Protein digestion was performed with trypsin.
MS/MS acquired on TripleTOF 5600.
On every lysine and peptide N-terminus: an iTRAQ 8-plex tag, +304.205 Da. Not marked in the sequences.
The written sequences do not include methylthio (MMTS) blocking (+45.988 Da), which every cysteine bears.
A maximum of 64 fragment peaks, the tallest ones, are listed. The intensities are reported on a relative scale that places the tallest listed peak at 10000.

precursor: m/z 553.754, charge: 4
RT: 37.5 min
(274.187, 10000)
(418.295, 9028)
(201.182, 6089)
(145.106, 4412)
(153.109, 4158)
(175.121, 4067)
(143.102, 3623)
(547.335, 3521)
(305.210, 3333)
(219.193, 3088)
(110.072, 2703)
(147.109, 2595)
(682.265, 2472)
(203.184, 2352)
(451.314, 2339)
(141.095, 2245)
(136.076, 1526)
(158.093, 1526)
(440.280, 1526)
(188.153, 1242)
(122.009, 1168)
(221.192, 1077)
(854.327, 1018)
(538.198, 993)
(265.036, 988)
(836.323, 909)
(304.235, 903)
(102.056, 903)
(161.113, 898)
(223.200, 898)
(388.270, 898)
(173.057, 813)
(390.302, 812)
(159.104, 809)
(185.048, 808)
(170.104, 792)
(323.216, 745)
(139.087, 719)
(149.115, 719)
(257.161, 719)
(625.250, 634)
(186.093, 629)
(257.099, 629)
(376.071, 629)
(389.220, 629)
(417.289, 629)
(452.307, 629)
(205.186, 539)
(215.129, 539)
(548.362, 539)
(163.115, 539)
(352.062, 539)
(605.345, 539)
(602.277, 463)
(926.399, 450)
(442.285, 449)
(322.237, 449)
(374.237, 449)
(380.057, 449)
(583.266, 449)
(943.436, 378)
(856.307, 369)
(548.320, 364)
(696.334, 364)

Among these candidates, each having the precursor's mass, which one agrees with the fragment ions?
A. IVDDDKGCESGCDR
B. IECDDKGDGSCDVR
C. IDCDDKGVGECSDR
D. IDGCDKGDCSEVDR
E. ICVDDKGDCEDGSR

Option: B; peptide: IECDDKGDGSCDVR. For the b and y ions, the match counts are 2 for A, 10 for B, 2 for C, 3 for D and 2 for E.

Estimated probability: 99%
Peak identities:
* 102.056 = imm E
* 158.093 = y1-NH3
* 175.121 = y1
* 257.161 = y2-NH3
* 274.187 = y2
* 380.057 = int CDD
* 389.220 = y3
* 390.302 = a1
* 418.295 = b1
* 547.335 = b2
* 625.250 = y5
* 682.265 = y6
* 696.334 = b3
* 836.323 = y8-H2O
* 854.327 = y8
* 926.399 = b5